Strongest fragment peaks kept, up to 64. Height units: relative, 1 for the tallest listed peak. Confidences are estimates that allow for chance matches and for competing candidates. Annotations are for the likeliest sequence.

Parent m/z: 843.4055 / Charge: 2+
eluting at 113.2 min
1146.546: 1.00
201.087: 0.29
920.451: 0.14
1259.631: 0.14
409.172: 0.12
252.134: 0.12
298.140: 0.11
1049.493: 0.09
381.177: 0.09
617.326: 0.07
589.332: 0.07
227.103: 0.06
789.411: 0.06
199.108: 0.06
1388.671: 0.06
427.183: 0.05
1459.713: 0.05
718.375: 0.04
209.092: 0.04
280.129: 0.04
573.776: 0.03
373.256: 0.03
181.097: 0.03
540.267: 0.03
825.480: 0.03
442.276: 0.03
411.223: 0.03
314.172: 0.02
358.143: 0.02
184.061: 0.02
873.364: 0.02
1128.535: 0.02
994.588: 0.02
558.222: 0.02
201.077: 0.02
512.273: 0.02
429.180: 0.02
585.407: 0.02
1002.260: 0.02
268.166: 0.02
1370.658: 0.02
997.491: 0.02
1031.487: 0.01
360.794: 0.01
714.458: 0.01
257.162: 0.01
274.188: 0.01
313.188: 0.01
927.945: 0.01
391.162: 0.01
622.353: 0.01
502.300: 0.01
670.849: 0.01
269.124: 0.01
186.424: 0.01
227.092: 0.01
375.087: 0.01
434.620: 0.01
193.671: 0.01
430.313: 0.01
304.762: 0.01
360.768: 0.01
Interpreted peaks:
274.188  y2
373.256  y3
502.300  y4
589.332  y5
718.375  y6
789.411  y7
920.451  y8
1049.493  y9
1146.546  y10
573.776  y10^2+
1259.631  y11
1388.671  y12
1459.713  y13
227.103  b2
298.140  b3
427.183  b4
540.267  b5
257.162  y2-NH3
1031.487  y9-H2O
1128.535  y10-H2O
1370.658  y12-H2O
209.092  b2-H2O
280.129  b3-H2O
409.172  b4-H2O
199.108  a2
512.273  a5
201.087  AE internal
314.172  AEL internal
358.143  PEM internal
411.223  PAEL internal
429.180  PEMA internal
558.222  PEMAE internal
Putative peptide: EPAELPEMAESEVVR, probability 99%
Mods: none
Chemical formula: C71H116N18O27S
Theoretical neutral mass: 1684.7978 Da
Error: -0.8 ppm
Backbone bonds with an ion: 12 of 14
Protein: Probable glycine dehydrogenase (decarboxylating) subunit 2 (gcvPB, Q8KAN3)
Measured neutral mass: 1684.796 Da
Order taken from the database: E1-P2, V14-R15

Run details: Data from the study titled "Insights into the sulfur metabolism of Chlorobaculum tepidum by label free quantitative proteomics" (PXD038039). The sample under study is from Chlorobaculum tepidum TLS. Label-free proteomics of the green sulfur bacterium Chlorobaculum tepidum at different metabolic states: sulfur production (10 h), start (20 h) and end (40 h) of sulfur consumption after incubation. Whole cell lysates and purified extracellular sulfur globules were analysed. Protein cleavage by trypsin. The method of fragmentation was HCD.